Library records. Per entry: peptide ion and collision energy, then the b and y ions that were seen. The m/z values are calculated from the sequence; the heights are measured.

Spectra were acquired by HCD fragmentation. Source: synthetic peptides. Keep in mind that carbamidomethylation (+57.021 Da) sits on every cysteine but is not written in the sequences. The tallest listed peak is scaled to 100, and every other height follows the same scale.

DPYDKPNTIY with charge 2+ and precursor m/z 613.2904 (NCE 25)
> 182.081 41 (y(1)+),
> 213.087 14 (b(2)+),
> 295.165 13 (y(2)+),
> 376.150 8 (b(3)+),
> 415.688 1 (b(7)++),
> 466.211 54 (b(8)++),
> 491.177 10 (b(4)+),
> 507.251 2 (y(8)++),
> 522.753 23 (b(9)++),
> 555.777 13 (y(9)++),
> 607.309 7 (y(5)+),
> 619.272 5 (b(5)+),
> 735.404 7 (y(6)+),
> 830.368 7 (b(7)+),
> 850.430 21 (y(7)+),
> 931.416 100 (b(8)+),
> 1013.494 22 (y(8)+),
> 1044.500 39 (b(9)+)

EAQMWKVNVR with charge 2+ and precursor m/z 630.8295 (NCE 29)
> 175.119 47 (y(1)+),
> 201.087 13 (b(2)+),
> 274.187 17 (y(2)+),
> 329.146 50 (b(3)+),
> 388.230 38 (y(3)+),
> 460.186 14 (b(4)+),
> 487.299 64 (y(4)+),
> 530.790 39 (y(8)++),
> 566.308 56 (y(9)++),
> 615.394 86 (y(5)+),
> 801.473 100 (y(6)+),
> 932.513 79 (y(7)+),
> 1060.572 15 (y(8)+)

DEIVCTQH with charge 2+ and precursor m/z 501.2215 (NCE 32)
> 156.077 33 (y(1)+),
> 245.077 100 (b(2)+),
> 273.110 1 (y(4)++),
> 284.135 7 (y(2)+),
> 322.645 2 (y(5)++),
> 358.161 18 (b(3)+),
> 379.187 1 (y(6)++),
> 385.183 20 (y(3)+),
> 545.214 56 (y(4)+),
> 644.282 65 (y(5)+),
> 757.366 21 (y(6)+)

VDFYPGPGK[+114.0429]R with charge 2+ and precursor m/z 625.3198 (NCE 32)
> 175.119 2 (y(1)+),
> 215.103 9 (b(2)+),
> 362.171 22 (b(3)+),
> 363.206 26 (y(6)++),
> 444.738 3 (y(7)++),
> 525.234 1 (b(4)+),
> 571.331 6 (y(4)+),
> 628.353 11 (y(5)+),
> 725.405 100 (y(6)+),
> 888.469 7 (y(7)+),
> 1035.537 3 (y(8)+),
> 1150.564 1 (y(9)+)

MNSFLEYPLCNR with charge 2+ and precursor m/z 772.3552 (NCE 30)
> 175.119 6 (y(1)+),
> 246.091 29 (b(2)+),
> 289.162 3 (y(2)+),
> 333.123 23 (b(3)+),
> 411.700 1 (y(6)++),
> 449.193 5 (y(3)+),
> 480.191 5 (b(4)+),
> 562.277 3 (y(4)+),
> 593.275 1 (b(5)+),
> 659.329 100 (y(5)+),
> 822.393 86 (y(6)+),
> 951.435 86 (y(7)+),
> 1064.519 55 (y(8)+),
> 1211.588 21 (y(9)+),
> 1298.620 24 (y(10)+),
> 1412.663 2 (y(11)+)

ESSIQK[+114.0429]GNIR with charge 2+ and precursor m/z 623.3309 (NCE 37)
> 175.119 25 (y(1)+),
> 217.082 8 (b(2)+),
> 288.203 8 (y(2)+),
> 304.114 11 (b(3)+),
> 402.246 5 (y(3)+),
> 415.236 4 (y(6)++),
> 459.267 79 (y(4)+),
> 701.405 72 (y(5)+),
> 829.464 100 (y(6)+),
> 942.548 24 (y(7)+),
> 1029.580 24 (y(8)+),
> 1116.612 5 (y(9)+)